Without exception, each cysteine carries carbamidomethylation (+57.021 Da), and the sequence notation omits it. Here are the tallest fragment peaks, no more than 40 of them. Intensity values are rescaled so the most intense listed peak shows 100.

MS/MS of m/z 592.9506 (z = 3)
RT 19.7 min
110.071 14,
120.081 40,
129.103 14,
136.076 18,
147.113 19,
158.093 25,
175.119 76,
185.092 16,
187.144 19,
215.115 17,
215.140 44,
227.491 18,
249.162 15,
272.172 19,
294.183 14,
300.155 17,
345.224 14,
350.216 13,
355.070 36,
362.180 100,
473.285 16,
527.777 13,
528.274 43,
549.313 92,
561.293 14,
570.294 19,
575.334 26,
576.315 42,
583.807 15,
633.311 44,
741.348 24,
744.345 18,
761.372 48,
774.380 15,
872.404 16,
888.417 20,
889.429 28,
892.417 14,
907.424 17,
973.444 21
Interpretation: DPTRPSSFQQCQGLR
Match probability: 99%
PTMs: only the fixed ones
Molecular formula: C73H117N25O25S
Bonds covered: 7 of 14
Organism: Bos taurus
Precursor neutral mass: 1775.830 Da
Residues whose order the peaks leave open: D1-S7, G13-L14
Matched peaks: 120.081 (imm F); 158.093 (y1-NH3); 175.119 (y1); 185.092 (a2); 345.224 (y3); 473.285 (y4); 633.311 (y5); 741.348 (b7); 744.345 (y6-NH3); 761.372 (y6); 774.380 (y13-NH3++); 872.404 (y7-NH3); 888.417 (b8); 889.429 (y7)

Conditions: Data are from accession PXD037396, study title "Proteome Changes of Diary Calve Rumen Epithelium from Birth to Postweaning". The origin of the sample is Bos taurus. Experimental condition: strain: Holstein; material: rumen epithelium. The sample was digested using trypsin. Acquired on Q Exactive HF with HCD.